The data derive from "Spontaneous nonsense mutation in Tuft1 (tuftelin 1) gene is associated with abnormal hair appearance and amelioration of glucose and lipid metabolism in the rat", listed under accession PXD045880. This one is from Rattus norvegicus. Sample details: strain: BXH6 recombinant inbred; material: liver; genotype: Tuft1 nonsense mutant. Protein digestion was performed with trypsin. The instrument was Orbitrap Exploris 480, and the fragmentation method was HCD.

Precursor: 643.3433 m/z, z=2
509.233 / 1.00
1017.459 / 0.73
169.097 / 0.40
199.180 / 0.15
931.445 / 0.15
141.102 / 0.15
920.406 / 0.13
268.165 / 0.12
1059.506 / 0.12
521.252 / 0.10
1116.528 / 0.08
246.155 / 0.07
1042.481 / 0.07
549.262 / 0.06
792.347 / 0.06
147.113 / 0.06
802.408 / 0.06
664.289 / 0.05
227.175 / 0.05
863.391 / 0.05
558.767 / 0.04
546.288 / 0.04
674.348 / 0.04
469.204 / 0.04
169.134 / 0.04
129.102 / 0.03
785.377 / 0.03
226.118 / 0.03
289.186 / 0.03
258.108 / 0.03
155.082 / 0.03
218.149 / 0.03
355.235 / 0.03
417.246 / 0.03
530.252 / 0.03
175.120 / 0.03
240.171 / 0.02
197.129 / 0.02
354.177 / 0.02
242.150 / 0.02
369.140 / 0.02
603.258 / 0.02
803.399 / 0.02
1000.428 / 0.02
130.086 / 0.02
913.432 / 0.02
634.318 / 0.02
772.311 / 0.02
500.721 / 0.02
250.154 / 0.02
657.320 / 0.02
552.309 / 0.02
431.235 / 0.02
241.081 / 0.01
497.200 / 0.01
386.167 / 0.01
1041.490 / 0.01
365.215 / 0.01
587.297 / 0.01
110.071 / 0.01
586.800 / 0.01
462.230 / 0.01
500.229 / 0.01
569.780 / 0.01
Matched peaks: y1 at 147.113 | y2 at 218.149 | y3 at 289.186 | y4 at 417.246 | y5 at 546.288 | y6 at 674.348 | y7 at 802.408 | y8 at 931.445 | y9 at 1059.506 | y9++ at 530.252 | y10++ at 586.800 | b2 at 227.175 | b3 at 355.235 | y1-H2O at 129.102 | y1-NH3 at 130.086 | y6-NH3 at 657.320 | y7-NH3 at 785.377 | y8-H2O at 913.432 | y9-H2O at 1041.490 | y9-NH3 at 1042.481 | y9-H2O++ at 521.252 | a2 at 199.180 | internal QEQ at 386.167 | y10++ iso1 at 587.297
Candidate: LLQEQQEQAAK
Estimated confidence: 99%
Modified residues: none
Calculated mass: 1284.6674 Da
Matched intensity: 25%
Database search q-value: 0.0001
Protein: Golgin B1 (Golgb1, G3V6A8)
Protein positions: 404-414
Organism: Rattus norvegicus
Neutral mass: 1284.672 Da
Residues the ladder does not order: none